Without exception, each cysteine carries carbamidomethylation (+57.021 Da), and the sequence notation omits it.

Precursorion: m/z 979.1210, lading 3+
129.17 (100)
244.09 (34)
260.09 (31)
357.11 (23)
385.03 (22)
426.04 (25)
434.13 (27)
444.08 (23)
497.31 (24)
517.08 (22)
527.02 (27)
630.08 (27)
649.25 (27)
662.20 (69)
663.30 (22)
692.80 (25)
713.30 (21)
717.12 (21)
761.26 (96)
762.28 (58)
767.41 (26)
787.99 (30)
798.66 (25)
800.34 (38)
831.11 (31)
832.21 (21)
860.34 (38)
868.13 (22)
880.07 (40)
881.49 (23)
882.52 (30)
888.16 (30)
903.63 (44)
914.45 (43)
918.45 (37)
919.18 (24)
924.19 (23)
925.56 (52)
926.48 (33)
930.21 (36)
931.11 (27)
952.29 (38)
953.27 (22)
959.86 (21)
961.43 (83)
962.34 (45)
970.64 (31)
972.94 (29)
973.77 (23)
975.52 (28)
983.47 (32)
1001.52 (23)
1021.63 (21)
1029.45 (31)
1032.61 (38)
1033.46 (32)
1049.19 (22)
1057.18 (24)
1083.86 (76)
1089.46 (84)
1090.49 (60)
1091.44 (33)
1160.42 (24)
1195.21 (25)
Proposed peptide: KMPPCATSADEAGSGGGSGGAGATVVNNSSLK
Estimated probability: 90%
Modifications: only the fixed ones | Calculated mass: 2934.3447 Da | Share of listed intensity explained: 40% | Bond coverage: 13 of 31 | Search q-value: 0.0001 | Observed mass: 2934.341 Da | Order taken from the database: K1-P3, P4-A12, G13-G17, L31-K32
Fragment matches:
129.17 (100) ?
244.09 (34) ?
260.09 (31) y2
357.11 (23) b3
385.03 (22) ?
426.04 (25) ?
434.13 (27) y4
444.08 (23) ?
497.31 (24) ?
517.08 (22) ?
527.02 (27) ?
630.08 (27) b12++
649.25 (27) ?
662.20 (69) y6
663.30 (22) y6 isotope
692.80 (25) ?
713.30 (21) ?
717.12 (21) ?
761.26 (96) y7
762.28 (58) y7 isotope
767.41 (26) ?
787.99 (30) b17++
798.66 (25) ?
800.34 (38) ?
831.11 (31) b18++
832.21 (21) ?
860.34 (38) y8
868.13 (22) ?
880.07 (40) ?
881.49 (23) ?
882.52 (30) ?
888.16 (30) b20++
903.63 (44) ?
914.45 (43) ?
918.45 (37) ?
919.18 (24) ?
924.19 (23) b21++
925.56 (52) ?
926.48 (33) ?
930.21 (36) ?
931.11 (27) ?
952.29 (38) b22++
953.27 (22) ?
959.86 (21) ?
961.43 (83) y9
962.34 (45) y9 isotope
970.64 (31) ?
972.94 (29) ?
973.77 (23) ?
975.52 (28) ?
983.47 (32) ?
1001.52 (23) ?
1021.63 (21) ?
1029.45 (31) b24-H2O++
1032.61 (38) y10
1033.46 (32) ?
1049.19 (22) ?
1057.18 (24) ?
1083.86 (76) ?
1089.46 (84) y11
1090.49 (60) y11 isotope
1091.44 (33) ?
1160.42 (24) a11 or y12
1195.21 (25) ?

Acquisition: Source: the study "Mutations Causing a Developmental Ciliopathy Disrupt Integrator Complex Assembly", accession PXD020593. The study covers Drosophila melanogaster and Homo sapiens. Recorded for this sample: strain: S2. Proteins were subjected to digestion with trypsin. Acquired on Orbitrap Fusion. Fragments were measured at unit resolution, so match them within 0.5 m/z.